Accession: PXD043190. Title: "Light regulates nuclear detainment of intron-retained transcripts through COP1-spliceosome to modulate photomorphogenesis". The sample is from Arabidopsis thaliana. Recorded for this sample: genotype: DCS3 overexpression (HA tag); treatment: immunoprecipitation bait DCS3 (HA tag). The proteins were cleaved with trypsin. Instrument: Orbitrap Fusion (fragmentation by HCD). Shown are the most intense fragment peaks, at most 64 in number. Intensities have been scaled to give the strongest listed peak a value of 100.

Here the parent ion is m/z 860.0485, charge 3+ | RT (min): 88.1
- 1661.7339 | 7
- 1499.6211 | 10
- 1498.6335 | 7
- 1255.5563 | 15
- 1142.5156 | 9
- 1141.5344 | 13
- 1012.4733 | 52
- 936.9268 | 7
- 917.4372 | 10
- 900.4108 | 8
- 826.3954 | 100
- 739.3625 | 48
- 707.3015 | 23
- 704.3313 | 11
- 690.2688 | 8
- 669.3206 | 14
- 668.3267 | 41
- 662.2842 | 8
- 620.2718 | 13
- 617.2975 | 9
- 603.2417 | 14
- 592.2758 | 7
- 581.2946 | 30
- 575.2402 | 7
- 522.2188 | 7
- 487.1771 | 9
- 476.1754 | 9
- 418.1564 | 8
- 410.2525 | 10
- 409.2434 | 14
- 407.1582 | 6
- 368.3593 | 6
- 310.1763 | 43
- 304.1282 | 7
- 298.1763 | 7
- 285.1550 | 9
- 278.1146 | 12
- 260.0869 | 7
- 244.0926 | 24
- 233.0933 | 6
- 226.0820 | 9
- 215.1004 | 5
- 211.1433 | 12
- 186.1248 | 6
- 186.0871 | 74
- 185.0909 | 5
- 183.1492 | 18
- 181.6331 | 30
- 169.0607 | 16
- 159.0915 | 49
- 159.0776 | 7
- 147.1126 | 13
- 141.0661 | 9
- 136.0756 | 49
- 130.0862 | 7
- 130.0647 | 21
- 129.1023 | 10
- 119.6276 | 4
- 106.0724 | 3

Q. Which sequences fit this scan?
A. ANVDGYSPIYNENEWSASGDVYK, near certain, 99%

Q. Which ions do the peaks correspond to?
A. y1 = 147.11, y2 = 310.18, y3 = 409.24, y5 = 581.29, y6 = 668.33, y7 = 739.36, y8 = 826.40, y9 = 1012.47, y11 = 1255.56, y13 = 1498.63, b2 = 186.09, b3 = 285.16, b6 = 620.27, b7 = 707.30, b9 = 917.44, y1-H2O = 129.10, y1-NH3 = 130.09, b2-NH3 = 169.06, b6-NH3 = 603.24, b7-NH3 = 690.27, b9-NH3 = 900.41, a6 = 592.28, int SA-H2O = 141.07, int SA = 159.08, int PI-CO = 183.15, int SP = 185.09, int PI = 211.14, int NE-H2O = 226.08, int NE = 244.09, int SGD = 260.09, int YN = 278.11, int SPI = 298.18, int YNE = 407.16, int NENE = 487.18, int PIYNE = 617.30, imm. Y = 136.08, imm. W = 159.09

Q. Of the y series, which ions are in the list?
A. y1, y2, y3, y5, y6, y7, y8, y9, y11 and y13.

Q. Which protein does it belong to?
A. Photosystem II 10 kDa polypeptide, chloroplastic (PSBR, P27202), residues 86 to 108.

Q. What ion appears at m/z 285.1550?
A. At m/z 285.1550: b3, corresponding to the first 3 residues (ANV), charge 1+.